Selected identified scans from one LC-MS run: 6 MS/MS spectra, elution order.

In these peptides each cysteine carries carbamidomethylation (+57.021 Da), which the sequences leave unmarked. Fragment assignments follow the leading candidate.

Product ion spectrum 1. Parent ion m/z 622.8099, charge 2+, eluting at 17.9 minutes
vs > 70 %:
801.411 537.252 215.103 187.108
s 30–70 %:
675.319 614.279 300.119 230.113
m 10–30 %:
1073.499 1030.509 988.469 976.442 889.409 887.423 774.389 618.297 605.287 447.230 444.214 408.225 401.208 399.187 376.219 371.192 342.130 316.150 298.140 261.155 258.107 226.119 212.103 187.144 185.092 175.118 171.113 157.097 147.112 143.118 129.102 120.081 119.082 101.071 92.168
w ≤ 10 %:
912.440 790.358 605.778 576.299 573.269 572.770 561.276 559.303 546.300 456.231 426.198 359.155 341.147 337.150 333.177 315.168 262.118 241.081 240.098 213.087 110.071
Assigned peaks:
- 101.071: Imm-Q
- 129.102: y1-H2O+
- 147.112: y1+
- 187.108: a2+
- 212.103: internal GTA-H2O
- 215.103: b2+
- 230.113: internal GTA
- 240.098: internal AEG-H2O
- 258.107: internal AEG
- 298.140: b3-H2O+
- 316.150: b3+
- 359.155: internal AEGT
- 376.219: y4+
- 401.208: y8++
- 426.198: b4-H2O+
- 444.214: b4+
- 456.231: y9-H2O++
- 576.299: y6+
- 801.411: y8+
- 912.440: y9-NH3+
- 1030.509: y10+
Call: DVTQPQAEGTAK
Confidence: very high, 99%
PTMs: none | Error: +0.6 ppm | Species: Mus musculus

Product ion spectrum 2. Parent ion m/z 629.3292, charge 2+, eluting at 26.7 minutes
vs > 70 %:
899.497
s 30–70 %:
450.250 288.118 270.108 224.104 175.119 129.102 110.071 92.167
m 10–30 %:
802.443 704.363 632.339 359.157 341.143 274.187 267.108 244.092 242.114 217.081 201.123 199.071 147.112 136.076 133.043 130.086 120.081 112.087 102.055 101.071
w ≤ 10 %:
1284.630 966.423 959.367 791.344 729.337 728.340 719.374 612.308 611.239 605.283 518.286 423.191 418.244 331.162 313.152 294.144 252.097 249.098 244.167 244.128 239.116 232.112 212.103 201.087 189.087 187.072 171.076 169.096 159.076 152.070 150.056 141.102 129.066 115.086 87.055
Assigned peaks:
- 87.055: Imm-N
- 101.071: Imm-Q
- 102.055: a1+
- 129.102: y1-H2O+
- 130.086: y1-NH3+
- 141.102: internal AP-CO
- 147.112: y1+
- 159.076: internal SA
- 169.096: internal AP
- 189.087: a2+
- 199.071: b2-H2O+
- 217.081: b2+
- 244.128: internal ATA
- 270.108: b3-H2O+
- 288.118: b3+
- 331.162: a4+
- 341.143: b4-H2O+
- 359.157: b4+
- 450.250: y9++
- 518.286: y5+
- 632.339: y6+
- 802.443: y8+
- 899.497: y9+
Call: ESAAPGLNATAQK
Confidence: very high, 99%
PTMs: none | Error: +6.2 ppm | Species: Mus musculus

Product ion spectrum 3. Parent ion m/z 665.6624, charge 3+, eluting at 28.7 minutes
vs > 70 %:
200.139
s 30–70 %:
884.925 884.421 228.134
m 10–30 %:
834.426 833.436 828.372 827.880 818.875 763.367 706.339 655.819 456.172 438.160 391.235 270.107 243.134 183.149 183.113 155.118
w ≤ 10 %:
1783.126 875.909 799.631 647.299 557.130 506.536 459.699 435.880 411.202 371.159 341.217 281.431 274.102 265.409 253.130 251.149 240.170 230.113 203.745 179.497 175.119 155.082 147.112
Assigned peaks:
- 147.112: y1+
- 200.139: a2+
- 228.134: b2+
- 243.134: internal LE
- 251.149: internal HL
- 341.217: b3+
- 647.299: y11-NH3++
- 655.819: y11++
- 706.339: y12++
- 763.367: y13++
- 818.875: y14-H2O++
- 827.880: y14++
- 833.436: y7+
- 875.909: y15-NH3++
- 884.421: y15++
- 884.925: y15++ 13C
Call: NILENTPENHPDHSHLK
Confidence: high, 90%
PTMs: none | Error: +2.4 ppm | Species: Mus musculus

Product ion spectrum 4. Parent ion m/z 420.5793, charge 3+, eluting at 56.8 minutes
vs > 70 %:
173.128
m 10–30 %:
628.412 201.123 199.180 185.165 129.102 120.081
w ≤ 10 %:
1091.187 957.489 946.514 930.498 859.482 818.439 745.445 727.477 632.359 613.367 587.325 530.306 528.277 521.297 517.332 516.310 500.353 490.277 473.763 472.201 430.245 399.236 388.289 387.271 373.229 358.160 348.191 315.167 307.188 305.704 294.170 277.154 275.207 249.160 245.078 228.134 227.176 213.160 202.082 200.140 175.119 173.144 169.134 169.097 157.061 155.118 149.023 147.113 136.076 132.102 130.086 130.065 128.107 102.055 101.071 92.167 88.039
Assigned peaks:
- 88.039: Imm-D
- 102.055: Imm-E
- 129.102: y1-H2O+
- 130.086: y1-NH3+
- 147.113: y1+
- 173.128: a2+
- 199.180: internal LL-CO
- 200.140: internal NL-CO
- 201.123: b2+
- 202.082: internal SN
- 227.176: internal LL
- 228.134: internal NL
- 245.078: internal DE
- 275.207: y2+
- 315.167: internal LSN
- 358.160: internal LDE
- 373.229: y6++
- 388.289: y3+
- 430.245: y7++
- 472.201: internal NLDE
- 473.763: y8++
- 517.332: y4+
- 521.297: y9-H2O++
- 530.306: y9++
- 632.359: y5+
- 745.445: y6+
- 859.482: y7+
- 946.514: y8+
Call: SLLSNLDEIKK
Confidence: very high, 99%
PTMs: none | Error: +2.2 ppm | Species: Mus musculus
Looks chimeric with: LVQLLVR, 2+, precursor 420.79. Ions: y1+ 175.119, b2+ 213.160, y3+ 387.271, y4+ 500.353, y5+ 628.412, y6+ 727.477

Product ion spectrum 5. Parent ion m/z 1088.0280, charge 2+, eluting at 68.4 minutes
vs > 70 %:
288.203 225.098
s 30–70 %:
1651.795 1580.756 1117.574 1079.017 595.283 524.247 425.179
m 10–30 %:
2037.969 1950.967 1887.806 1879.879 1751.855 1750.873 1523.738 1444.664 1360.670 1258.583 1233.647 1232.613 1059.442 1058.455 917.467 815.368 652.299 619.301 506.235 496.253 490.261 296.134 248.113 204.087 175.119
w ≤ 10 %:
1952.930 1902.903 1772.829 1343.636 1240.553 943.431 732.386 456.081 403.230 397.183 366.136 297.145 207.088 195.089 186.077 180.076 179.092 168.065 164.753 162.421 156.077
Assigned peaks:
- 175.119: y1+
- 207.088: b2-H2O+
- 225.098: b2+
- 288.203: y2+
- 296.134: b3+
- 397.183: a4+
- 403.230: y3+
- 425.179: b4+
- 490.261: y4+
- 496.253: a5+
- 506.235: b5-H2O+
- 524.247: b5+
- 595.283: b6+
- 619.301: y5+
- 652.299: b7+
- 732.386: y6+
- 815.368: b8+
- 917.467: y8+
- 943.431: b9+
- 1058.455: b10+
- 1079.017: p-H2O++
- 1117.574: y10+
- 1232.613: y11+
- 1240.553: b12-H2O+
- 1258.583: b12+
- 1343.636: y12-NH3+
- 1360.670: y12+
- 1523.738: y13+
- 1580.756: y14+
- 1651.795: y15+
- 1750.873: y16+
- 1772.829: b17+
- 1879.879: y17+
- 1950.967: y18+
- 2037.969: y19+
Call: HSAEVAGYQDSIGQLESDLR
Confidence: very high, 99%
PTMs: none | Error: +8.0 ppm | Species: Mus musculus

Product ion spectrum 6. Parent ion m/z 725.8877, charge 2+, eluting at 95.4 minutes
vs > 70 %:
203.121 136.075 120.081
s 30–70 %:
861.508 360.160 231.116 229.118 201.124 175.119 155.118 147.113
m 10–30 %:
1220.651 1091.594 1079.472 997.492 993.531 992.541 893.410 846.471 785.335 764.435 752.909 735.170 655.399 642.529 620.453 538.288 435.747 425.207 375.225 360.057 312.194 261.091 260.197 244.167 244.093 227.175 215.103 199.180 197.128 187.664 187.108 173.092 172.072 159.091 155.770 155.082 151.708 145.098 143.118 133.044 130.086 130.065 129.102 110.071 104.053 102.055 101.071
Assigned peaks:
- 102.055: Imm-E
- 104.053: Imm-M
- 129.102: y1-H2O+
- 130.086: y1-NH3+
- 136.075: Imm-Y
- 147.113: y1+
- 203.121: a2+
- 231.116: b2+
- 260.197: y2+
- 360.160: b3+
- 375.225: y3+
- 538.288: y4+
- 861.508: y7+
- 992.541: y8+
- 1220.651: y10+
Call: VMEVMPLIYDLK
Confidence: very high, 99%
PTMs: none | Error: -0.2 ppm | Species: Mus musculus

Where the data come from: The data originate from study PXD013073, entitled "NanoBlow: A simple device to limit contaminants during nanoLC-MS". This one is from Mus musculus. Sample conditions: material: brain tryptic digest; dose: 100 ng peptide injected. Protein cleavage by trypsin. Tandem mass spectra were obtained on Q Exactive by means of HCD fragmentation.